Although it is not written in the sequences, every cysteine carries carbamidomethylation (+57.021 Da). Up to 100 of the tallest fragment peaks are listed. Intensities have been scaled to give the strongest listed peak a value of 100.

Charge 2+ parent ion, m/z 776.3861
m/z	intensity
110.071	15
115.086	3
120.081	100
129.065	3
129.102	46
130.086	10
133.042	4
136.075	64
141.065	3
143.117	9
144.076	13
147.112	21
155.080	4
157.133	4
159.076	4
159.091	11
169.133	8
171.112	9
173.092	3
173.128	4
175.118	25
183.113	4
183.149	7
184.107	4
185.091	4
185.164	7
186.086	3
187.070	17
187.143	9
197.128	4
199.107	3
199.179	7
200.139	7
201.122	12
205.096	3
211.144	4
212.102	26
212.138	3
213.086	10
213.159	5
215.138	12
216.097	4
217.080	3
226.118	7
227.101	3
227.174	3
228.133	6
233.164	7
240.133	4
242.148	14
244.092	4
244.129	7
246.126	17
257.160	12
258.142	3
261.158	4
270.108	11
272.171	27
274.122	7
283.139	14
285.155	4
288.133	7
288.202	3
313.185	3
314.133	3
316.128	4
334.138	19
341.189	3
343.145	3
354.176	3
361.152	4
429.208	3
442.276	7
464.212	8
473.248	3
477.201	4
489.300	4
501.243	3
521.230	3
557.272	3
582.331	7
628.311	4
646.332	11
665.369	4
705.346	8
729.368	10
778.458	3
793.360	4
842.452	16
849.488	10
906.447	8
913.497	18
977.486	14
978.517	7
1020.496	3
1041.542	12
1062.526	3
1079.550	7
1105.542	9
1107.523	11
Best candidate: EGFLQALM(ox)GM(ox)GLPR (prob. 99%)
Mods: oxidation on M8 and oxidation on M10 | Chemical formula: C67H110N18O20S2 | Calculated monoisotopic mass: 1550.7585 Da | Backbone bonds with an ion: 8 of 13 | Protein: NmrA-like domain-containing protein (PTTT1_LOCUS7629, A0A8J9S3J2) | Protein positions: 245-258 | Protein's organism: Phaeodactylum tricornutum | Residues whose order the peaks leave open: E1-G2, A6-L7, M8-M10, G11-L12
Ion assignments: immonium F = 120.08, y2 = 272.17, y1 = 175.12, b3 = 334.14, b2 = 187.07, y8-CH4SO = 842.45, y9 = 977.49, y10-CH4SO = 1041.54, y7-CH4SO = 729.37, y10 = 1105.54, y4 = 442.28, y6-CH4SO = 582.33, y7 = 793.36, b3-H2O = 316.13, a2 = 159.08, b6-H2O = 628.31, int(LQA) = 313.19, b5-H2O = 557.27, b4-H2O = 429.21

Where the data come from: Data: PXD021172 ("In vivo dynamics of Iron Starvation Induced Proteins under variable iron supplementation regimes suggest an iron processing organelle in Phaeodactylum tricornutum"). Organism(s): Phaeodactylum tricornutum. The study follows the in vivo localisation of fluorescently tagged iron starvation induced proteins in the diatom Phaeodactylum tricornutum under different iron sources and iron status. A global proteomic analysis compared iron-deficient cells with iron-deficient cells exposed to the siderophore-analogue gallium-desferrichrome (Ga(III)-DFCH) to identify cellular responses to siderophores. Sample conditions: material: cells. The digesting enzyme was trypsin. For these measurements the instrument was Q Exactive Plus.